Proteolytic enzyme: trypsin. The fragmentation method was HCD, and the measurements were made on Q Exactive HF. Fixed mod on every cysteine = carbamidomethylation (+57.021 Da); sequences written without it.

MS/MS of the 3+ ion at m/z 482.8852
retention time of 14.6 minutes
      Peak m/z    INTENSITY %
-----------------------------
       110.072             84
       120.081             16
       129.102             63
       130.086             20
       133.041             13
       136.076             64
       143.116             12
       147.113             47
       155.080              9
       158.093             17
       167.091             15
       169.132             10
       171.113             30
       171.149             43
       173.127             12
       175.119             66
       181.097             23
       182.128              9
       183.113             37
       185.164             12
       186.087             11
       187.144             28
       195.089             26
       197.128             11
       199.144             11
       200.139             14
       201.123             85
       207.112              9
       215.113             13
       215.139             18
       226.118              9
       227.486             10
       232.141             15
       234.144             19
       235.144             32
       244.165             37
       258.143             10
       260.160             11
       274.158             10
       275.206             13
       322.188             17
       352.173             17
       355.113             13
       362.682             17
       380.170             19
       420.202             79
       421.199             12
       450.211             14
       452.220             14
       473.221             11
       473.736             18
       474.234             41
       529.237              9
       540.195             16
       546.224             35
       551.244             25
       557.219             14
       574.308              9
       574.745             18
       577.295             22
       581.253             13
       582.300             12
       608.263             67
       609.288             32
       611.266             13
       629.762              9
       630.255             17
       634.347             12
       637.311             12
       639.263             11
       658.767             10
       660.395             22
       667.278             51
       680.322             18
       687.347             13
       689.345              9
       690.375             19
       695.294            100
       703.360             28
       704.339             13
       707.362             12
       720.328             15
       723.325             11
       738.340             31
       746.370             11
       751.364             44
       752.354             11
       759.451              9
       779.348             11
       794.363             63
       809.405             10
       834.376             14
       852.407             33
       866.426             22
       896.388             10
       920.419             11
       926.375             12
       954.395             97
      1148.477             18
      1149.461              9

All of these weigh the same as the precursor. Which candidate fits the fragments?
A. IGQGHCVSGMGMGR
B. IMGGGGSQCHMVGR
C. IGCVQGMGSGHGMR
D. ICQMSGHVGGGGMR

(A)
Count of matched b and y ions: 14 for A, 6 for B, 3 for C and 3 for D.

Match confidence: 99%
Peaks accounted for: {"imm. H": 110.072, "a2": 143.116, "y1-NH3": 158.093, "b2": 171.113, "y1": 175.119, "y2-NH3": 215.113, "y2": 232.141, "internal GQGH": 380.170, "y4": 420.202, "y10²⁺": 546.224, "y5": 551.244, "y11²⁺": 574.745, "y6": 608.263, "y12-H2O²⁺": 629.762, "y12-NH3²⁺": 630.255, "y13-NH3²⁺": 658.767, "y13²⁺": 667.278, "y7": 695.294, "b7": 752.354, "y8": 794.363, "y9": 954.395, "y11": 1148.477}